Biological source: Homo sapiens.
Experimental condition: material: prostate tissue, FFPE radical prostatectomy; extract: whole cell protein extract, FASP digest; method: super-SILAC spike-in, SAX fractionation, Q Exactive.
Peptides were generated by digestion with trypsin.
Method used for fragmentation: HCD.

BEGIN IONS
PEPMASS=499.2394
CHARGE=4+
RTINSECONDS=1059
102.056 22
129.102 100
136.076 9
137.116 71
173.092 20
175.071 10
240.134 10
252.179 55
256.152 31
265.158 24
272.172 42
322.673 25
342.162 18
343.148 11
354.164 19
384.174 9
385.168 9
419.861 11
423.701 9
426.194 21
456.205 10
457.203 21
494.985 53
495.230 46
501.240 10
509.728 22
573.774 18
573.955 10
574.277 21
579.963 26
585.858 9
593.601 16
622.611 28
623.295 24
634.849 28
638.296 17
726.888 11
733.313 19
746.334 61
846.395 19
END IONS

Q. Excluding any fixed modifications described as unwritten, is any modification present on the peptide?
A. Modifications to report: none.

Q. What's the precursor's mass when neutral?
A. Applying (m/z − 1.00728) × 4 yields 1992.928 Da.

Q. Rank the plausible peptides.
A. {"KSSSISEEKGDSDDEKPR": "confident"}

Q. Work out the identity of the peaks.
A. [(272.172, "y2+"), (265.158, "y4++"), (322.673, "y5++"), (846.395, "y7+"), (423.701, "y7++"), (509.728, "y9++"), (573.774, "y10++"), (638.296, "y11++"), (746.334, "y13++"), (593.601, "y16+++"), (622.611, "y17+++"), (733.313, "b14++"), (256.152, "y4-H2O++"), (494.985, "p-NH3++++"), (102.056, "immonium E"), (574.277, "y10++ iso1")]

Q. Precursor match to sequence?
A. Compared with the calculated m/z (499.2382), the error amounts to +2.4 ppm.